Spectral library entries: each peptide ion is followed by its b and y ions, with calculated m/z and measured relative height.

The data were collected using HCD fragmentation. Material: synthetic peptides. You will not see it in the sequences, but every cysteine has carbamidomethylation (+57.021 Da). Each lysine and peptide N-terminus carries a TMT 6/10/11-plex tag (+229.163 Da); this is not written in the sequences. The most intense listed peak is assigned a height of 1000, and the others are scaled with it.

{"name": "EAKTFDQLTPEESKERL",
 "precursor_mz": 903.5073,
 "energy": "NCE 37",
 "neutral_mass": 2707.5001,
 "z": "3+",
 "mass_to_charge": [288.203,359.213,394.258,417.246,430.250,431.271,495.793,575.829,608.840,639.858,659.364,696.400,746.924,779.936,787.508,837.449,861.536,990.578,1150.651,1175.655,1216.673,1278.709,1317.721,1391.793,1558.864],
 "I": [90,150,50,40,70,60,60,1000,230,540,90,280,160,150,60,70,90,90,170,50,460,60,120,70,80],
 "assignment": ["y2","b1","b3^2","y3","b2","y5^2","y6^2","b6^2","y8^2","b7^2","y9^2","b8^2","b9^2","y11^2","b3","y12^2","y5","y6","b6","y16^2","y8","b7","y9","b8","y11"]}

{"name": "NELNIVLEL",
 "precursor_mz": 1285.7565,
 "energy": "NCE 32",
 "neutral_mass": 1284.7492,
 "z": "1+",
 "mass_to_charge": [344.213,473.256,586.340,700.383,813.467,912.535,1025.619,1154.662],
 "I": [110,350,300,1000,870,850,330,290],
 "assignment": ["b1","b2","b3","b4","b5","b6","b7","b8"]}

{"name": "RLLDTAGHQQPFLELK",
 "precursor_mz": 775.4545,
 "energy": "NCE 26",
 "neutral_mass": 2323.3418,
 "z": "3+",
 "mass_to_charge": [364.237,376.276,488.307,489.360,547.319,611.349,618.402,675.378,713.406,723.904,727.466,731.486,797.439,799.449,853.981,878.555,899.551,918.502,956.573,970.046,975.044,975.608,1093.632,1103.666,1221.690,1231.725,1349.749],
 "I": [50,230,110,150,140,370,150,1000,30,30,100,100,130,130,100,50,30,60,50,80,70,600,80,70,30,30,40],
 "assignment": ["b4^2","y1","y6^2","y2","b8^2","b9^2","y3","b10^2","y10^2","b11^2","b4","y4","b12^2","y12^2","b13^2","y5","b6","b14^2","b7","y15^2","b15^2","y6","b8","y7","b9","y8","b10"]}

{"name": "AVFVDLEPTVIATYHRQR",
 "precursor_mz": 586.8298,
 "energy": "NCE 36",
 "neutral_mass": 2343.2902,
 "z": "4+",
 "mass_to_charge": [175.119,301.207,303.178,400.276,430.728,447.918,459.279,466.246,522.789,547.344,572.323,596.338,622.847,646.413,671.373,735.894,759.401,761.440,792.436,849.950,860.449,874.524,931.486,1003.566,1044.570],
 "I": [110,70,20,180,20,70,10,50,130,370,160,20,230,130,1000,120,20,780,70,70,20,140,40,100,30],
 "assignment": ["y1","b1","y2","b2","y6^2","y11^3","y3","y7^2","y8^2","b3","y9^2","y4","y10^2","b4","y11^2","y12^2","y5","b5","y13^2","y14^2","y6","b6","y7","b7","y8"]}

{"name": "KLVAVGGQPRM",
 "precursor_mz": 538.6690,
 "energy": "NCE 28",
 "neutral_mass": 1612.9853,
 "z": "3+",
 "mass_to_charge": [150.058,294.218,350.760,400.294,403.212,435.812,485.347,513.857,542.368,588.292,606.397,645.314,744.382,815.419,914.488,1027.572],
 "I": [70,140,360,1000,60,640,470,120,90,60,540,260,170,400,90,50],
 "assignment": ["y1","b1^2","b2^2","b3^2","y3","b4^2","b5^2","b6^2","b7^2","y5","b8^2","y6","y7","y8","y9","y10"]}

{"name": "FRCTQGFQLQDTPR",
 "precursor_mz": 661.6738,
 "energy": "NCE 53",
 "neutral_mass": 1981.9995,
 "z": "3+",
 "mass_to_charge": [175.119,267.173,272.172,373.219,377.239,397.713,461.742,488.246,490.253,533.340,563.787,616.305,627.816,729.389,794.418,979.498],
 "I": [1000,130,450,350,290,50,100,40,190,110,50,60,50,40,50,60],
 "assignment": ["y1","b2^2","y2","y3","b1","b4^2","b5^2","y4","b6^2","b2","b7^2","y5","b8^2","y6","b4","b6"]}

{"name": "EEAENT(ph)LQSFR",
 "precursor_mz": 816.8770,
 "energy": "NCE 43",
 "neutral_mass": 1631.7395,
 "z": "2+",
 "mass_to_charge": [175.119,322.187,359.213,409.219,488.255,537.278,559.292,650.362,688.335,802.378],
 "I": [1000,210,900,220,990,200,690,380,660,720],
 "assignment": ["y1","y2","b1","y3","b2","y4","b3","y5","b4","b5"]}

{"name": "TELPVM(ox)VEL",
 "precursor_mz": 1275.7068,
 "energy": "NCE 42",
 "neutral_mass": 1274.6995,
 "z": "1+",
 "mass_to_charge": [331.218,460.260,573.345,670.397,769.466],
 "I": [270,1000,320,100,80],
 "assignment": ["b1","b2","b3","b4","b5"]}

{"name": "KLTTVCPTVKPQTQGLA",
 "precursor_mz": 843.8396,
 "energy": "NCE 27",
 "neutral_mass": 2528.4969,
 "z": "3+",
 "mass_to_charge": [203.139,260.160,294.218,350.760,388.219,401.284,451.807,489.267,501.342,581.357,587.428,680.407,684.906,714.378,729.941,764.921,902.608,908.570,1001.676,1021.126,1071.636,1135.679,1161.707,1164.190,1170.704,1271.752,1368.805,1528.835],
 "I": [20,10,20,20,30,50,110,30,230,630,20,180,160,410,150,60,20,1000,80,80,170,40,80,30,30,20,130,20],
 "assignment": ["y2","y3","b1^2","b2^2","y4","b3^2","b4^2","y5","b5^2","b6^2","b1","b8^2","y11^2","y7","b9^2","y12^2","b4","b10^2","b5","b12^2","y8","b14^2","b6","b15^2","y9","y10","y11","y12"]}

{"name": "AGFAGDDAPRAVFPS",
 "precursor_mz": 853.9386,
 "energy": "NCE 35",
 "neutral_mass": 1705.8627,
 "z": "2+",
 "mass_to_charge": [203.103,301.207,350.171,358.229,505.297,576.334,594.304,629.823,633.356,676.378,679.357,748.383,752.891,773.430,801.417,844.468,863.410,934.447,959.495,1031.500,1074.521,1131.543,1202.580,1349.648,1357.706,1406.670],
 "I": [360,290,120,200,250,160,160,90,50,50,160,360,230,170,60,1000,770,340,300,10,20,80,90,30,10,80],
 "assignment": ["y2","b1","y3","b2","b3","b4","b10^2","b11^2","b5","y6","b12^2","b6","b13^2","y7","b14^2","y8","b7","b8","y9","b9","y10","y11","y12","y13","b12","y14"]}